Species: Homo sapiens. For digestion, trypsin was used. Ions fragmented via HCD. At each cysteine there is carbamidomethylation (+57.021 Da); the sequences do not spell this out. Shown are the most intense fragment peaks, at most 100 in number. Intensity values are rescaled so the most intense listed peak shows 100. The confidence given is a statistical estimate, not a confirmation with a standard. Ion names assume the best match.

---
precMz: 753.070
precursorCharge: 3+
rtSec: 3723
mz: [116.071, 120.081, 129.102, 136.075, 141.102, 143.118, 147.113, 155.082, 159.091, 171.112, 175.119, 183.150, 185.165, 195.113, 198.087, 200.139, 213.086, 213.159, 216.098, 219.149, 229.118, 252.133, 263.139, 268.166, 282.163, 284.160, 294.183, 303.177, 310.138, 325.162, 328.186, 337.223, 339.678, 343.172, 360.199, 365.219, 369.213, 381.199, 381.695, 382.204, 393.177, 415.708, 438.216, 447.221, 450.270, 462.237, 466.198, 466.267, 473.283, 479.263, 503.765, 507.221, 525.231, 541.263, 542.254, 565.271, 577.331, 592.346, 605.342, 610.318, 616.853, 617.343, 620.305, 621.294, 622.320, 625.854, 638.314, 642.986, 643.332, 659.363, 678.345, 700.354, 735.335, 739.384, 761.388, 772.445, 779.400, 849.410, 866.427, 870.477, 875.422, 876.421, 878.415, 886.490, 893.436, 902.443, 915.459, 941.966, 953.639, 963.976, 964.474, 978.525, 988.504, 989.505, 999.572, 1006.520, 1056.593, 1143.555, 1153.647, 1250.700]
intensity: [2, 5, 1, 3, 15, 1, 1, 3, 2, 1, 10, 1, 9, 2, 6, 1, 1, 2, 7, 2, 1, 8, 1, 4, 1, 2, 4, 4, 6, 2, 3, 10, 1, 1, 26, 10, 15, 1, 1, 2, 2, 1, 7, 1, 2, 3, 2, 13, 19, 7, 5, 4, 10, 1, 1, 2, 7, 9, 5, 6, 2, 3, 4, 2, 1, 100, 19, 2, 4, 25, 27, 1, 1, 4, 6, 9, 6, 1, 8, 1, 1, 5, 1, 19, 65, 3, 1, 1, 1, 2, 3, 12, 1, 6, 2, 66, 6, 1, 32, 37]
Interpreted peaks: 175.119 = y1+ +R, 303.177 = y2+ +Q, 360.199 = y3+ +G, 473.283 = y4+ +L, 659.363 = y5+ +W, 772.445 = y6+ +L, 886.490 = y7+ +N, 999.572 = y8+ +I, 1056.593 = y9+ +G, 1153.647 = y10+ +P, 577.331 = y10++, 1250.700 = y11+ +P, 625.854 = y11++, 343.172 = y3-NH3+, 617.343 = y11-NH3++, 143.118 = int(GI-CO), 155.082 = int(PG), 171.112 = int(GI), 195.113 = int(PP), 198.087 = int(TN-H2O), 213.086 = int(DP), 216.098 = int(TN), 229.118 = int(ID), 252.133 = int(PPG), 268.166 = int(PGI), 310.138 = int(DPP), 365.219 = int(LPPG), 479.263 = int(PPGIN), 525.231 = int(PPDTN), 541.263 = int(PDTNL), 592.346 = int(PPGINL), 638.314 = int(PPDTNL), 159.091 = imm. W
Leading candidate: [Acetyl]-VIDPPDTNLPPGINLWLGQR
Confidence in the match: firm, 99%
Mods: acetylation on the N-terminus | Intensity explained: 51% | Observed mass: 2256.188 Da | Order not shown by the fragments: V1-L9